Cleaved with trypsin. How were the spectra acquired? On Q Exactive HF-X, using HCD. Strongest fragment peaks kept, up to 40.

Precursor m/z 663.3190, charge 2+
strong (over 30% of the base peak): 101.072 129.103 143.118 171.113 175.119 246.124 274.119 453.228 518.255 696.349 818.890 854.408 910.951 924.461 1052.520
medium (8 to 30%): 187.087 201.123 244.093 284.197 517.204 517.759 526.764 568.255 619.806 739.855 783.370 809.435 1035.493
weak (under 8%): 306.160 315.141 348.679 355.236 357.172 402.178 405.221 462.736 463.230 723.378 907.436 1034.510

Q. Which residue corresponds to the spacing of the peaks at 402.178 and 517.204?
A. The gap equals 115.026 and corresponds to aspartate (D), which has a residue mass of 115.027.

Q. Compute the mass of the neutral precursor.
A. Computed: 1324.623 Da. Method: (m/z − 1.00728) × 2.

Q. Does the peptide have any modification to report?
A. No modifications to list.

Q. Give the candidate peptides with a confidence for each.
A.
- SWQDLKDFMR (prob. 99%)

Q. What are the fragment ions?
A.
m/z 246.124: a2
m/z 274.119: b2
m/z 924.461: y7
m/z 175.119: y1
m/z 1052.520: y8
m/z 453.228: y3
m/z 101.072: imm Q
m/z 518.255: y8-NH3++
m/z 696.349: y5
m/z 809.435: y6
m/z 568.255: y4
m/z 517.759: y8-H2O++
m/z 1035.493: y8-NH3
m/z 244.093: internal QD
m/z 526.764: y8++
m/z 517.204: b4
m/z 619.806: y9++
m/z 402.178: b3
m/z 306.160: y2
m/z 1034.510: y8-H2O
m/z 405.221: y6++
m/z 462.736: y7++
m/z 348.679: y5++
m/z 907.436: y7-NH3